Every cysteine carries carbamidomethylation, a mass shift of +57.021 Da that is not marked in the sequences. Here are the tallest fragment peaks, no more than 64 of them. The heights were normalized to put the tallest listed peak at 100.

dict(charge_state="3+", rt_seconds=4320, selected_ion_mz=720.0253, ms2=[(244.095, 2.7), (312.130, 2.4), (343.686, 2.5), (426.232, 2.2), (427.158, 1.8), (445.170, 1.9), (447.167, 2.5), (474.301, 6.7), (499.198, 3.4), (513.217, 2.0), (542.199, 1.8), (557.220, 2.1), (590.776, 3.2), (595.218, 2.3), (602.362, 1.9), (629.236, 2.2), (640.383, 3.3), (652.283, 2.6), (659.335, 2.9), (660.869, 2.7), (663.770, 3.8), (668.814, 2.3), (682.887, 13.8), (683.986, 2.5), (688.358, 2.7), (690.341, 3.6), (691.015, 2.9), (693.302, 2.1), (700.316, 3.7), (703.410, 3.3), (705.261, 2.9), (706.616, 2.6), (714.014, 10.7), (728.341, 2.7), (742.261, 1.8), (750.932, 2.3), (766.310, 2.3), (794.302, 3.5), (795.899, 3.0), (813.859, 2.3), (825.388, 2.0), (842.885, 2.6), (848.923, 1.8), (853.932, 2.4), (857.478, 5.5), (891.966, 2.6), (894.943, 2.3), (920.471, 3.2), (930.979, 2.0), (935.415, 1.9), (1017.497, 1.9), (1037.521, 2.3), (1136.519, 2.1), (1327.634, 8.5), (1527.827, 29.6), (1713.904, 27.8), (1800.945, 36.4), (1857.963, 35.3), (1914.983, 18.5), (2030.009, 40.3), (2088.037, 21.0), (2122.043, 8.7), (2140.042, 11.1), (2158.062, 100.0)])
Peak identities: y4+ 474.301; y5+ +Q 602.362; y6+ +T 703.410; y12++ 682.887; y13+ +Y 1527.827; y14+ +W 1713.904; y15+ +S 1800.945; y16+ +G 1857.963; y17+ +G 1914.983; y18+ +D 2030.009; b3+ +AGD 244.095; b6+ +GGS 445.170; b8+ +WY 794.302; b14++ 728.341; b16++ +TQ 842.885; y15-H2O++ 891.966; y16-H2O++ 920.471; b6-H2O+ 427.158; b13-H2O++ 668.814; a8+ 766.310; prec-H2O+++ 714.014; prec+ 2158.062
Candidates, best first:
#1 AGDGGSWYSLRGFTTQSLVR - 99%
Modified residues: none; Error: -2.9 ppm; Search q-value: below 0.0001; Source protein: Iron complex outermembrane recepter protein (SAMN05444388_11291, A0A1M5TY00); Observed mass: 2157.054 Da; Residues whose order the peaks leave open: A1-G2, S9-T14, S17-R20

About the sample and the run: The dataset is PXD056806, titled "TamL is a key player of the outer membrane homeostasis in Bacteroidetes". Sample origin: Flavobacterium johnsoniae. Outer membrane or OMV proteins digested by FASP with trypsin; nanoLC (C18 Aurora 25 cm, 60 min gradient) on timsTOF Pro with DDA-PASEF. The sample: medium: CYE medium. Proteins were cut into peptides with trypsin. Note that the instrument was timsTOF Pro.